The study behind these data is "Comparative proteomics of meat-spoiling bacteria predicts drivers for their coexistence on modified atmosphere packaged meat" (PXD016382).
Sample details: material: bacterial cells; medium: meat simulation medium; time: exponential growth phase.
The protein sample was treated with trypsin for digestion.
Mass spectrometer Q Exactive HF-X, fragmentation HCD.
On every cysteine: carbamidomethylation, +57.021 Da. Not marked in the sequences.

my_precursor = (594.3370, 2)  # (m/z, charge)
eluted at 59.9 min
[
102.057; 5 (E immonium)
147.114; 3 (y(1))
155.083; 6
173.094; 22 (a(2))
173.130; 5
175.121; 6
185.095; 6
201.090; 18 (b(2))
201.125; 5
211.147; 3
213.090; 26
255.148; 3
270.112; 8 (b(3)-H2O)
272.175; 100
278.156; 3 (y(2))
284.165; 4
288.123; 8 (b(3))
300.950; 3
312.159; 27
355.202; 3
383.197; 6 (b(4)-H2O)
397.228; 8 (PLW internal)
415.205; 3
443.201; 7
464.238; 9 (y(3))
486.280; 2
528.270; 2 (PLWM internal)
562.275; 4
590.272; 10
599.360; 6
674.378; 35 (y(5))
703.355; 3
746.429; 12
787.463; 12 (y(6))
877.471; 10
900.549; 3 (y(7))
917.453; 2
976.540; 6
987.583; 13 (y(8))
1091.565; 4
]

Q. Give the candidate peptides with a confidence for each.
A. AESLLPLWMK
Reliability: 99%

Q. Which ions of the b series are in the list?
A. b2 and b3.

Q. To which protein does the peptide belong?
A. 23S rRNA (Uracil(1939)-C(5))-methyltransferase RlmD (rlmD, A0AAW9K162, Carnobacterium maltaromaticum), residues 369 to 378.

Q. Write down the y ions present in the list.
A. y1, y2, y3, y5, y6, y7 and y8.

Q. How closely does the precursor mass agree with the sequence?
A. Taking 594.3283 as the calculated m/z, the error equals +14.7 ppm.